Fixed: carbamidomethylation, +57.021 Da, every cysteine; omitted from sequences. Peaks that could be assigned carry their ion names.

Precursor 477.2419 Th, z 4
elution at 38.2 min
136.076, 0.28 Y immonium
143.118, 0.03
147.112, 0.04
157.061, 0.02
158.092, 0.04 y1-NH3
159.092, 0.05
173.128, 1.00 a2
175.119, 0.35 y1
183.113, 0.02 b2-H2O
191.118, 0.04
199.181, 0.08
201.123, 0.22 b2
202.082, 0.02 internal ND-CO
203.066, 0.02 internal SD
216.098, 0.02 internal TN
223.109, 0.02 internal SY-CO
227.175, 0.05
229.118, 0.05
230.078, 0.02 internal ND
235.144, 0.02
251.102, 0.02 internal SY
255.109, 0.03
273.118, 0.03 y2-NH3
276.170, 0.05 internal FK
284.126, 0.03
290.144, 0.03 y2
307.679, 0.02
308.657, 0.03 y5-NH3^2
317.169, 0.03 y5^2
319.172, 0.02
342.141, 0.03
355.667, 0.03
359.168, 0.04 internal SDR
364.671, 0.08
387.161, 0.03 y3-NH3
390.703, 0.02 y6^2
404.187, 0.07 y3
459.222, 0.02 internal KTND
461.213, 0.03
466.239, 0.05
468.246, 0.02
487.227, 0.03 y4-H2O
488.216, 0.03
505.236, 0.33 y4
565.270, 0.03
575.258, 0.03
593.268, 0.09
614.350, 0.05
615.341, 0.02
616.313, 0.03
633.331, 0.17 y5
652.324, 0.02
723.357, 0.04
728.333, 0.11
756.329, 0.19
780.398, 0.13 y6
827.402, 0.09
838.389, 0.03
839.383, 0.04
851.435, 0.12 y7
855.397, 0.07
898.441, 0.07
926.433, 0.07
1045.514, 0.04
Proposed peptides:
1) SLSDRFSYVAFKTNDR (confident, 99%)
PTMs: none
Chemical formula: C84H128N24O27
Theoretical neutral mass: 1904.9381 Da
Matched intensity: 64%
Bond coverage: 8 of 15
Residues the ladder does not order: S1-L2, S3-V9

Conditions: The sample was digested using trypsin. Peptide fragmentation: HCD.